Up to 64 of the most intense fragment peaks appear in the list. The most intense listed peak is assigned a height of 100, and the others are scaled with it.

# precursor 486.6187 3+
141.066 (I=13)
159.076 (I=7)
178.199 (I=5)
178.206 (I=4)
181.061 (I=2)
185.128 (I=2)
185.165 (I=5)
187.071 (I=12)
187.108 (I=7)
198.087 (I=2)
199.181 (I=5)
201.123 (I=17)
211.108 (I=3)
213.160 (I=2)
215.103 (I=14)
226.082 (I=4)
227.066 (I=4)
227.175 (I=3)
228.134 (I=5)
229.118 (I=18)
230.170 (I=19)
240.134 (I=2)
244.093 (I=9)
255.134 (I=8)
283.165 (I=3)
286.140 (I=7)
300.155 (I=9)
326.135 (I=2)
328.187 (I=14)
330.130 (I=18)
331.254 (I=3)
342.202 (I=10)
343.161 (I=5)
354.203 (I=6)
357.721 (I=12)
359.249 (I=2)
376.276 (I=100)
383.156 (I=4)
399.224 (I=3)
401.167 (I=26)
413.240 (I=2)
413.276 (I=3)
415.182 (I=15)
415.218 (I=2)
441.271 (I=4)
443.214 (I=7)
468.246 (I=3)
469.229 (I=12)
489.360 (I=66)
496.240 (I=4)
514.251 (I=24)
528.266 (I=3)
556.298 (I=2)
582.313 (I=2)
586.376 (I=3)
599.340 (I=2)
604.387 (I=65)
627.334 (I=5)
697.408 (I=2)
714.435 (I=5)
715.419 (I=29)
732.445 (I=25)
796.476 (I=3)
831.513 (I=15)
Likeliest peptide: ADVDLIVQDLK(+229.16) (prob. 99%)
Cleavages seen: 9 of 10
Source protein: Selenocysteine lyase (Scly, Q9JLI6)
Organism: Mus musculus
Order not shown by the fragments: A1-D2
What each peak is: 159.076 a2; 185.165 internal IV-CO; 187.071 b2; 187.108 internal DV-CO; 199.181 internal LI-CO; 201.123 internal DL-CO; 213.160 internal IV; 215.103 internal DV; 227.175 internal LI; 228.134 internal VQ; 229.118 internal DL; 230.170 tag ion; 244.093 internal QD; 286.140 b3; 328.187 internal VDL; 330.130 internal DVD; 342.202 internal DLI; 343.161 internal VQD; 357.721 y4-H2O++; 359.249 y1-NH3; 376.276 y1; 383.156 b4-H2O; 401.167 b4; 441.271 internal VDLI; 443.214 internal DVDL; 489.360 y2; 496.240 b5-H2O; 514.251 b5; 586.376 y3-H2O; 599.340 a6; 604.387 y3; 627.334 b6; 714.435 y4-H2O; 715.419 y4-NH3; 732.445 y4; 831.513 y5

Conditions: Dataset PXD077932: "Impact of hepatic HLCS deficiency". In terms of species, the sample is from Mus musculus. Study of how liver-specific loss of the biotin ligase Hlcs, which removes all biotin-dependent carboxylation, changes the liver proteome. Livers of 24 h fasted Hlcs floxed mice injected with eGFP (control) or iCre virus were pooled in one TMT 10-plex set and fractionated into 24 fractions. The protein sample was treated with trypsin for digestion. The peptide ions were fragmented by HCD; the mass spectrometer was Orbitrap Fusion Lumos.